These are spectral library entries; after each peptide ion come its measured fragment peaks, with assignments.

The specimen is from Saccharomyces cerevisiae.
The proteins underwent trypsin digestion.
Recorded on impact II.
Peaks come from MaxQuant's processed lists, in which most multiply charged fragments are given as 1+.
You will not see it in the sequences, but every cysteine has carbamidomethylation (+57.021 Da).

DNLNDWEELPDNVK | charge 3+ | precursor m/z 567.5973
{210.03, 7}
{213.09, 3} int(PD)
{230.08, 14} b2
{238.11, 3}
{274.12, 3}
{287.16, 9}
{298.14, 4}
{326.14, 3} b3-NH3
{326.19, 3}
{327.13, 11} int(PDN)
{340.06, 4}
{343.16, 10} b3
{343.20, 4} y6 2+
{358.02, 3}
{360.22, 5} y3
{398.20, 8}
{416.15, 3} int(NDW)
{426.20, 6} int(PDNV)
{440.18, 4} b4-NH3
{441.19, 3}
{445.17, 2} int(WEE)
{475.25, 8} y4
{485.23, 3}
{553.27, 3}
{555.20, 5} b5-NH3
{555.28, 3} y5-NH3
{569.27, 4}
{572.23, 9} b5
{572.30, 100} y5
{674.24, 3}
{685.39, 13} y6
{713.29, 5}
{741.29, 3} b6-NH3
{758.31, 5} b6
{814.43, 18} y7
{857.95, 9}
{870.33, 8} b7-NH3
{887.35, 7} b7
{943.48, 4} y8
{1016.39, 3} b8
Certainty: firm, 99%